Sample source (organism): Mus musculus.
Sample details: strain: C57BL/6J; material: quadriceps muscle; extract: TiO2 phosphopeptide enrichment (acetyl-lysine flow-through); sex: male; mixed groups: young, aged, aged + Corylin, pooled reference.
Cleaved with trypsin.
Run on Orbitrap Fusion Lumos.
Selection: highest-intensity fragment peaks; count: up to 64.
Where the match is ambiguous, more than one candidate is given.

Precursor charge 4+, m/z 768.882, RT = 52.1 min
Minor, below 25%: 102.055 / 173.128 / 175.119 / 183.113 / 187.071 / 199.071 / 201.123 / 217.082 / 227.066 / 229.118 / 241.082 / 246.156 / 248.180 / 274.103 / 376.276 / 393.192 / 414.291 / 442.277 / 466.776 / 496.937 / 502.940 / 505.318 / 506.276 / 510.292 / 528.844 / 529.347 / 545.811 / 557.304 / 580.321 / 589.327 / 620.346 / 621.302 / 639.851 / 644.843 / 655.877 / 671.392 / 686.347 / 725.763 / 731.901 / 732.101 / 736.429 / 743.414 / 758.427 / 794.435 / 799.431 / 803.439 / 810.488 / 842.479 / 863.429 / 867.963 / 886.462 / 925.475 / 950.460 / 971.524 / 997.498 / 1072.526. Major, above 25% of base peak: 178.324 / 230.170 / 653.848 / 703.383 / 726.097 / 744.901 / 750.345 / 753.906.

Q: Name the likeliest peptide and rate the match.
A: (+229.16)-K(+229.16)TEDSASEVTVEDSGESLEDLM(+15.99)AR
Conf.: 0.99

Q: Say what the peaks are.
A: 102.06 is imm(E) | 173.13 is internal-VT-CO | 175.12 is y1 | 183.11 is internal-VT-H2O | 187.07 is internal-GE | 199.07 is internal-SE-H2O | 201.12 is internal-VT | 217.08 is internal-SE | 229.12 is internal-EV | 230.17 is tag ion | 246.16 is y2 | 274.10 is internal-DSA | 393.19 is y3 | 442.28 is y4-CH4SO | 466.78 is b4++ | 506.28 is y4 | 510.29 is b5++ | 545.81 is b6++ | 557.30 is y5-CH4SO | 580.32 is b7-H2O++ | 589.33 is b7++ | 621.30 is y5 | 644.84 is b8-H2O++ | 653.85 is b8++ | 686.35 is y6-CH4SO | 703.38 is b9++ | 744.90 is b10-H2O++ | 750.35 is y6 | 753.91 is b10++ | 794.44 is b11-H2O++ | 799.43 is y7-CH4SO | 803.44 is b11++ | 863.43 is y7 | 867.96 is b12++ | 886.46 is y8-CH4SO | 925.48 is b13++ | 950.46 is y8 | 997.50 is b15++ | 1072.53 is y10-CH4SO

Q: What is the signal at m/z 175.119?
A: The peak at m/z 175.119 is assigned to y1, which represents the last residue (R), charge 1+.

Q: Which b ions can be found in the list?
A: b4, b5, b6, b7, b8, b9, b10, b11, b12, b13 and b15.

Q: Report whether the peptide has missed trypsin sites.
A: The sequence shows 1: after K1.

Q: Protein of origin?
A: Ubiquitin-like modifier-activating enzyme 5 (Uba5, Q8VE47), residues 376 to 399.